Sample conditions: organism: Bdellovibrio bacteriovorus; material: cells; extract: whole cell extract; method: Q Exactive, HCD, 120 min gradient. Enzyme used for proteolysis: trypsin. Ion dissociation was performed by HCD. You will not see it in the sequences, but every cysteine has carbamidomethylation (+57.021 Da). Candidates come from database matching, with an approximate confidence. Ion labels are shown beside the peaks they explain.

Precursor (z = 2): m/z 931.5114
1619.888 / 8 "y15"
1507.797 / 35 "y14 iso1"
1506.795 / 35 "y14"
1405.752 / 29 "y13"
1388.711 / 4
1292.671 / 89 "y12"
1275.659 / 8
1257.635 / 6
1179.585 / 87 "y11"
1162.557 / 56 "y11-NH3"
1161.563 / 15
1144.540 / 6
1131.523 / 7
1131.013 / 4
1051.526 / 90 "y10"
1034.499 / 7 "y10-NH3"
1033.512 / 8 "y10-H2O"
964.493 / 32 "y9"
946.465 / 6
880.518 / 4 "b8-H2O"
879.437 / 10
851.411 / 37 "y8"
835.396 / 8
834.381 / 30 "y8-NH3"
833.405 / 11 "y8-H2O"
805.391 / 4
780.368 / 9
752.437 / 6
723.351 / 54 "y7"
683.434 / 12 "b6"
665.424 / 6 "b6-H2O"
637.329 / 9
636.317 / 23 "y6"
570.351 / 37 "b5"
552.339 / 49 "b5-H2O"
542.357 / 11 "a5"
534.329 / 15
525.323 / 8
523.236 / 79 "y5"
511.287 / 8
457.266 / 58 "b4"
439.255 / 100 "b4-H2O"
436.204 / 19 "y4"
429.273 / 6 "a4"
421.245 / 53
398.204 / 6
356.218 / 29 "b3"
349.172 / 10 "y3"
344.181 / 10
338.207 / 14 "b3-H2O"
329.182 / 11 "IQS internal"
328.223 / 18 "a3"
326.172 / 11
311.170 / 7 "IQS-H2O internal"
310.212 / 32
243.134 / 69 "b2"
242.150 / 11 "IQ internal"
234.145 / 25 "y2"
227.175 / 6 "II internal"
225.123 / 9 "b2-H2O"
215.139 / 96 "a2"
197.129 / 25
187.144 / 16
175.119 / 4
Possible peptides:
#1 EIITLIQSIQSISSDSK, probability 99%
Calculated monoisotopic mass: 1861.0044 Da; Precursor error: +2.1 ppm; Matched intensity: 82%; Bonds covered: 14 of 16; Protein's organism: Bdellovibrio bacteriovorus